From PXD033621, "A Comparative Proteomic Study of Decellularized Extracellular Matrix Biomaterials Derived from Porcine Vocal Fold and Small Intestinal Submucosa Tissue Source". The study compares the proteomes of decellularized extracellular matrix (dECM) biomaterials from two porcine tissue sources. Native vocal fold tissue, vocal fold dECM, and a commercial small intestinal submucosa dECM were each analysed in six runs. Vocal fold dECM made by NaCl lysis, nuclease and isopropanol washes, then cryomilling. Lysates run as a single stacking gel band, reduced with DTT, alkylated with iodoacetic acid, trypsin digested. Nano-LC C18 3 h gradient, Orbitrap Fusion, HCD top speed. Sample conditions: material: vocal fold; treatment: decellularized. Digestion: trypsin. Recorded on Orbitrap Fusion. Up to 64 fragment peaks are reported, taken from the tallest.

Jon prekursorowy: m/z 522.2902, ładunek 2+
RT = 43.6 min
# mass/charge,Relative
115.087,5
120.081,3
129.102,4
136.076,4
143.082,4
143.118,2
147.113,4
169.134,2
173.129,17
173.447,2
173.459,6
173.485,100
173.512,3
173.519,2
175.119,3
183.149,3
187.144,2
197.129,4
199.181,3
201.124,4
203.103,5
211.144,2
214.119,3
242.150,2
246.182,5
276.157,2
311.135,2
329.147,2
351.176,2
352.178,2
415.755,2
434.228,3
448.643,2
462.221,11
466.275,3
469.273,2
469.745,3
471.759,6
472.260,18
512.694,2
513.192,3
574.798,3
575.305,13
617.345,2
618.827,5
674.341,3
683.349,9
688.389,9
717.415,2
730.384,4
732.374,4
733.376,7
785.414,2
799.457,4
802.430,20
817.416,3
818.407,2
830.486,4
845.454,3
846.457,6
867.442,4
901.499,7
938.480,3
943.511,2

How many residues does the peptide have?
It contains 10 residues.

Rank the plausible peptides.
AAVNLLGEEK
Conf.: very strong, 99%

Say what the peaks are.
a2 at 115.09; y1-H2O at 129.10; b2 at 143.08; y1 at 147.11; b3 at 242.15; y2 at 276.16; y4 at 462.22; b5 at 469.27; y5 at 575.31; y6 at 688.39; y7 at 802.43; y8 at 901.50

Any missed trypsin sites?
None were missed.

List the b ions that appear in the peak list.
b2, b3 and b5.

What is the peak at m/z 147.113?
m/z 147.113 is due to y1, that is, the last residue (K), charge 1+.

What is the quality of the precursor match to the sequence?
Compared with the calculated m/z (522.2902), the error amounts to 0.0 ppm.